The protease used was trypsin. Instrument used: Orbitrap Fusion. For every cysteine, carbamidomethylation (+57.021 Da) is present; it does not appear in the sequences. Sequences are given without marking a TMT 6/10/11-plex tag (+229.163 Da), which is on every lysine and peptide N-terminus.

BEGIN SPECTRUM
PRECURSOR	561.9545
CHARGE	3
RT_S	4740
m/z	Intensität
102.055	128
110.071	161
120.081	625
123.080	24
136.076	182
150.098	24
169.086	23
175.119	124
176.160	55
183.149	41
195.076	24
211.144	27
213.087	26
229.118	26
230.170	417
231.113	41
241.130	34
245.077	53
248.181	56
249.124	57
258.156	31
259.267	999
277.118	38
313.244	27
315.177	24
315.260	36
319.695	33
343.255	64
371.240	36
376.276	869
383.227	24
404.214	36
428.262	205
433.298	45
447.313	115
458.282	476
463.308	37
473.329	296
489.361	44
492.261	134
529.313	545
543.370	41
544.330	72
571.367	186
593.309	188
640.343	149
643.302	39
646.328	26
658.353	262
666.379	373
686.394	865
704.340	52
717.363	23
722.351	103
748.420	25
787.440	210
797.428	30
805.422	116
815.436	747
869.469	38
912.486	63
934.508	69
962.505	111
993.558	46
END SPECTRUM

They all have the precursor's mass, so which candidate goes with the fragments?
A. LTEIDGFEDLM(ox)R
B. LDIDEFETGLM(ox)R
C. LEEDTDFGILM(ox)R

Choose B, LDIDEFETGLM(ox)R.

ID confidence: 99%
Assignments:
y1 +R: 175.119
y4 +GLM(ox): 492.261
y5 +T: 593.309
y6 +E: 722.351
b1 +L: 343.255
b2 +D: 458.282
b3 +I: 571.367
b4 +D: 686.394
b5 +E: 815.436
b6 +F: 962.505
y2-CH4SO: 258.156
y3-CH4SO: 371.240
y4-CH4SO: 428.262
y5-CH4SO: 529.313
y6-CH4SO: 658.353
y6-H2O: 704.340
y7-CH4SO: 805.422
b5-H2O: 797.428
a1: 315.260
a3: 543.370
a5: 787.440
a6: 934.508
imm(E): 102.055
imm(F): 120.081
tag ion: 230.170